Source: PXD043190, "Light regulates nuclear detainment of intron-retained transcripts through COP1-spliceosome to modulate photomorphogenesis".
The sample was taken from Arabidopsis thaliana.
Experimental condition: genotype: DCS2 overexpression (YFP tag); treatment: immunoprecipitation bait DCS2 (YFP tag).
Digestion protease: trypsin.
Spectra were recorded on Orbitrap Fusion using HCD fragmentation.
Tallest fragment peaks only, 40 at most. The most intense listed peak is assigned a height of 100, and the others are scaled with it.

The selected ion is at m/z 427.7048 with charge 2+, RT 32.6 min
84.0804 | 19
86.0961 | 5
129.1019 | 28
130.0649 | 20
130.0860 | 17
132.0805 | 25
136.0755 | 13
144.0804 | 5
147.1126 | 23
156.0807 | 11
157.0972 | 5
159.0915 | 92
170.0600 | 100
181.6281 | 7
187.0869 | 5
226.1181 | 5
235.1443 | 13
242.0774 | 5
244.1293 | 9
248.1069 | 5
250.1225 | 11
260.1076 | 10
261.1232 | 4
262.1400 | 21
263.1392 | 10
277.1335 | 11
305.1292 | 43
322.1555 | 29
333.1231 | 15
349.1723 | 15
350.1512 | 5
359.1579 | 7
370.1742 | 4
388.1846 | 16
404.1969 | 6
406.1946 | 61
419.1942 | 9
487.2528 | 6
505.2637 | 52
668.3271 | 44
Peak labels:
147.11,y1
262.14,y2
349.17,y3
406.19,y4
505.26,y5
668.33,y6
350.15,b2
129.10,y1-H2O
130.09,y1-NH3
244.13,y2-H2O
388.18,y4-H2O
487.25,y5-H2O
322.16,a2
419.19,parent-NH3++
157.10,int. VG
235.14,int. YV-CO
263.14,int. YV
359.16,int. VGSD
84.08,immonium K-NH3
136.08,immonium Y
159.09,immonium W
Interpretation: WYVGSDK (confident)
Calculated monoisotopic mass: 853.3970 Da; Bonds covered: 6 of 6; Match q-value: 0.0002; Observed mass: 853.395 Da; Cleavage: one end was not made by the enzyme